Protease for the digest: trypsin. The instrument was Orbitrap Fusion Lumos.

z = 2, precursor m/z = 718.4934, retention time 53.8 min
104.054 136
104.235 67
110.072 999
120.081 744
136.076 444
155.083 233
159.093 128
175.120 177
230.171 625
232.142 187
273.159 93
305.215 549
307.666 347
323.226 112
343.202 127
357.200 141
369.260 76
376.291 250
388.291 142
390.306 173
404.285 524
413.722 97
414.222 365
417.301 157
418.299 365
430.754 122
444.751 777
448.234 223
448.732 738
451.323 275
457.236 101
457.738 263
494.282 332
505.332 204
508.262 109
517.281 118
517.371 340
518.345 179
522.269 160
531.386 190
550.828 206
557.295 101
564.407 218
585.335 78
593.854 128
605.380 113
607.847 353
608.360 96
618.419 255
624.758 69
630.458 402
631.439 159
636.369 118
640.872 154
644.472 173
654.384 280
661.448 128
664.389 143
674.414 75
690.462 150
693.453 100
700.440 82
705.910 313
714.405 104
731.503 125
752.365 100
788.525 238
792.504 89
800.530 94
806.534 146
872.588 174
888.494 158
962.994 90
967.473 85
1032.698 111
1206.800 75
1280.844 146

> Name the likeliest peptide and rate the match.
[TMTpro]-VLLLELK[TMTpro] (0.98)

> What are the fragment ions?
{"cleaved tag": 305.215, "b1": 404.285, "b3": 630.458, "b2": 517.371, "y1": 451.323, "a1": 376.291, "y4-H2O": 788.525, "y2": 564.407, "b5": 872.588, "y4": 806.534, "y6": 1032.698, "y3": 693.453}

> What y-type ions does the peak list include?
y1, y2, y3, y4 and y6.

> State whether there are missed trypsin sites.
Zero.

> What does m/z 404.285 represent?
m/z 404.285, ion b1, the first residue (V), charge 1+.

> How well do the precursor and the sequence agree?
Compared with the calculated m/z (718.4908), the error amounts to +3.6 ppm.